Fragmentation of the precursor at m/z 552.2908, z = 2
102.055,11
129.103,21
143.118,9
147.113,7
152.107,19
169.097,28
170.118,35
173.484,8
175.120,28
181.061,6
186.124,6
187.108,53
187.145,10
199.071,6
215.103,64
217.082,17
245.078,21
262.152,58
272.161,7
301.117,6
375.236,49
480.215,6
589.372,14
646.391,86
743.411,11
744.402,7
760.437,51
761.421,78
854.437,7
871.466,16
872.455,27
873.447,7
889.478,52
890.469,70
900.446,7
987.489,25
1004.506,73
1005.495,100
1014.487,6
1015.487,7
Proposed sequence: VDENGK(hib)ISR (0.90)
Mods: hydroxyisobutyrylation on K6 | Chemical formula: C45H78N14O18 | Monoisotopic mass: 1102.5619 Da | Precursor error: +4.7 ppm | Matched intensity: 58% | Bond coverage: 8 of 8 | From protein: Ubiquitin-ribosomal protein eS31 fusion protein (Rps27a, P62983) | Organism: Mus musculus | Neutral mass: 1102.567 Da | Stretches of unproven order: none
Fragment ions:
102.055,11 Imm-E
129.103,21 ?
143.118,9 ?
147.113,7 ?
152.107,19 ?
169.097,28 ?
170.118,35 ?
173.484,8 ?
175.120,28 y1
181.061,6 ?
186.124,6 ?
187.108,53 a2
187.145,10 ?
199.071,6 ?
215.103,64 b2
217.082,17 int. DE-CO
245.078,21 int. DE
262.152,58 y2
272.161,7 int. GK(hib)
301.117,6 int. ENG
375.236,49 y3
480.215,6 ?
589.372,14 y4
646.391,86 y5
743.411,11 y6-NH3
744.402,7 ?
760.437,51 y6
761.421,78 ?
854.437,7 ?
871.466,16 y7-H2O
872.455,27 y7-NH3
873.447,7 ?
889.478,52 y7
890.469,70 ?
900.446,7 ?
987.489,25 ?
1004.506,73 y8
1005.495,100 ?
1014.487,6 ?
1015.487,7 ?

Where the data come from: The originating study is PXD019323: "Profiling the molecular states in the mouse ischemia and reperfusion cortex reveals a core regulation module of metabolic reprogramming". Organism: Mus musculus. Enzyme: trypsin. Measured on Q Exactive Plus (HCD).